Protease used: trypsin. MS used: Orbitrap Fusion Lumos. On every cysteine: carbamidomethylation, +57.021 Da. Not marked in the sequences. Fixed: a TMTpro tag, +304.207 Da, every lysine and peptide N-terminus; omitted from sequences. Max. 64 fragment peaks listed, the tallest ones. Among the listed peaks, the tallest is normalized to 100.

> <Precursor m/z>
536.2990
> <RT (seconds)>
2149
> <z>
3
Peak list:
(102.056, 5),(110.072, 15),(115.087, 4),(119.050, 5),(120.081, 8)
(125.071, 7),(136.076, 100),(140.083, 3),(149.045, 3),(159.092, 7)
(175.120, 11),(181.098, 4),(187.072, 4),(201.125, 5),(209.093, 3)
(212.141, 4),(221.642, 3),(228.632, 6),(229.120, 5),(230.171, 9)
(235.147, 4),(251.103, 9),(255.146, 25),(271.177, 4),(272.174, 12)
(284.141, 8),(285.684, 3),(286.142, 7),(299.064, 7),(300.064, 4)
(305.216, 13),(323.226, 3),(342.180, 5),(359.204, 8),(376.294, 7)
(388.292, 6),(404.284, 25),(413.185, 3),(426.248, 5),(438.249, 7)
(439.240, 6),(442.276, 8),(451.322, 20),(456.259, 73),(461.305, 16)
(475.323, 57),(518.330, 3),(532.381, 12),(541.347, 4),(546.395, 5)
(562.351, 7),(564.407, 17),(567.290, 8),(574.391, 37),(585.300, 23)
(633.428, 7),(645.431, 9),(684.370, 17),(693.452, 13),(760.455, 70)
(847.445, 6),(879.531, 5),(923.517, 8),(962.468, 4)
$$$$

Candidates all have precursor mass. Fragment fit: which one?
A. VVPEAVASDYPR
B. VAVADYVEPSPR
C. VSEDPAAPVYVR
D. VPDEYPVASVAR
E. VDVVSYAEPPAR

(B)
Number of matched b and y ions: 3 for A, 15 for B, 2 for C, 2 for D and 2 for E.

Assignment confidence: confident
Peak annotations: 102.056: imm E; 136.076: imm Y; 175.120: y1; 187.072: internal AD; 201.125: internal VE-CO; 228.632: y4++; 229.120: internal VE; 255.146: y2-NH3; 272.174: y2; 286.142: internal VAD; 305.216: tag ion; 342.180: y3-NH3; 359.204: y3; 376.294: a1; 404.284: b1; 438.249: y4-H2O; 439.240: y4-NH3; 456.259: y4; 475.323: b2; 546.395: a3; 567.290: y5-H2O; 574.391: b3; 585.300: y5; 645.431: b4; 684.370: y6; 760.455: b5; 847.445: y7; 923.517: b6; 962.468: y8